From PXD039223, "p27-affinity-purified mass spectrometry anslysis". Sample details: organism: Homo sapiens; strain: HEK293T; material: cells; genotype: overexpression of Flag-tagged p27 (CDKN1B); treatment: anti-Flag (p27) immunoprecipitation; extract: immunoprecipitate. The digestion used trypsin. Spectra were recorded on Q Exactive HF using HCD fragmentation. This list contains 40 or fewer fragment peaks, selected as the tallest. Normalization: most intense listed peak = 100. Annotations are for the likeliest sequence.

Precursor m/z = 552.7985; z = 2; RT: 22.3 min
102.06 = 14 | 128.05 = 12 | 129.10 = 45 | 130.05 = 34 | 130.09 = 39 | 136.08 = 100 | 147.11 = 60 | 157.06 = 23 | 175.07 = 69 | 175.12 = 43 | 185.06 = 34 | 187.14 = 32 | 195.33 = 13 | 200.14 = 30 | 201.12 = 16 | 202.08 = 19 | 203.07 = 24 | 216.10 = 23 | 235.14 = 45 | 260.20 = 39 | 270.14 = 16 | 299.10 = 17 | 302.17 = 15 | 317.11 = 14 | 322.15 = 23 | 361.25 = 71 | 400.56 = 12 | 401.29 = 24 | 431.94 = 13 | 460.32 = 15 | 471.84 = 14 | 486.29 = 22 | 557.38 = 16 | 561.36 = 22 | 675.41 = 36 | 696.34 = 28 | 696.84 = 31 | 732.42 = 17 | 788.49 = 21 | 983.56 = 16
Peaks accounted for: 147.11 (y1 +K), 260.20 (y2 +I), 361.25 (y3 +T), 561.36 (y5 +LS), 788.49 (y7 +NI), 203.07 (b2 +DS), 317.11 (b3 +N), 129.10 (y1-H2O), 130.09 (y1-NH3), 185.06 (b2-H2O), 299.10 (b3-H2O), 175.07 (a2), 302.17 (int LST)
Best match: DSNNILSTIK, 0.90; else DSNINLSTIK, 0.10
Two adjacent residues could be the other way round.
Modified residues: none; Theoretical neutral mass: 1103.5823 Da; Observed mass: 1103.582 Da; Residues whose order the peaks leave open: D1-S2, N4-I5, L6-S7